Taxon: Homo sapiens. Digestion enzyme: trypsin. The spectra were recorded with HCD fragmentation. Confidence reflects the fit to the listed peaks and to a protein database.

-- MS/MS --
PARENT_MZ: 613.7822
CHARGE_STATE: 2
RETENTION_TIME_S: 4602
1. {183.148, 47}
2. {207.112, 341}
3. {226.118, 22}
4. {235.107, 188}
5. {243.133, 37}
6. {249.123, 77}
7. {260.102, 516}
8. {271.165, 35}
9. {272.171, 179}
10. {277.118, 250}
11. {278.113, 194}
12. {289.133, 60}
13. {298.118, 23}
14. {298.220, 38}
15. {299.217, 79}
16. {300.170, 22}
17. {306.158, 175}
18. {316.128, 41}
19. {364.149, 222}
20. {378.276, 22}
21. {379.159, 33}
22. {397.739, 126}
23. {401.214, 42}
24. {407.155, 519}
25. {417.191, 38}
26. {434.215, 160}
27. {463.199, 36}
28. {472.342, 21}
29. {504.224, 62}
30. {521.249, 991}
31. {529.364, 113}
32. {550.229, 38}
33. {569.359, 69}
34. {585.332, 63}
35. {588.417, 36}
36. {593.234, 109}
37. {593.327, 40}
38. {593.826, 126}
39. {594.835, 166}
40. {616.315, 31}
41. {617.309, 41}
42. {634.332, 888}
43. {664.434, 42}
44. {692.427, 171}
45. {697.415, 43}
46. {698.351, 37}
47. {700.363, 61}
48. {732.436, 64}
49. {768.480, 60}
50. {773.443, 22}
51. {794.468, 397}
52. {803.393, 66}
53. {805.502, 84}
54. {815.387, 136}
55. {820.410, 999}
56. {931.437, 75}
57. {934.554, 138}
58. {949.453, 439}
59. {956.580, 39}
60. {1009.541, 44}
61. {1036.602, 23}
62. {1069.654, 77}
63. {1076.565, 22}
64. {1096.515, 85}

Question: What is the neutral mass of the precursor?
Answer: 1225.550 Da, i.e. (m/z − 1.00728) × 2.

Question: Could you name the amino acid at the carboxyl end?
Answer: It is arginine (R).

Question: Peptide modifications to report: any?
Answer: Reportable modification: yes; carbamylation on the N-terminus.

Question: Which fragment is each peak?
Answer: 306.158 [y2] | 434.215 [y3] | 521.249 [y4] | 634.332 [y5] | 820.410 [y6] | 949.453 [y7] | 1096.515 [y8] | 278.113 [b2] | 407.155 [b3] | 593.234 [b4] | 289.133 [y2-NH3] | 417.191 [y3-NH3] | 504.224 [y4-NH3] | 617.309 [y5-NH3] | 931.437 [y7-H2O] | 260.102 [b2-H2O] | 379.159 [a3] | 249.123 [FE-CO internal] | 277.118 [FE internal] | 298.118 [EW-H2O internal] | 300.170 [WL internal] | 316.128 [EW internal] | 463.199 [FEW internal]

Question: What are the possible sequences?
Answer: [Carbamyl]-SFEWLSQMR
Probability: 0.99
Also possible: n/a

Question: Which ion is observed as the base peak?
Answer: m/z 820.410: y6, the last 6 residues (WLSQMR), charge 1+.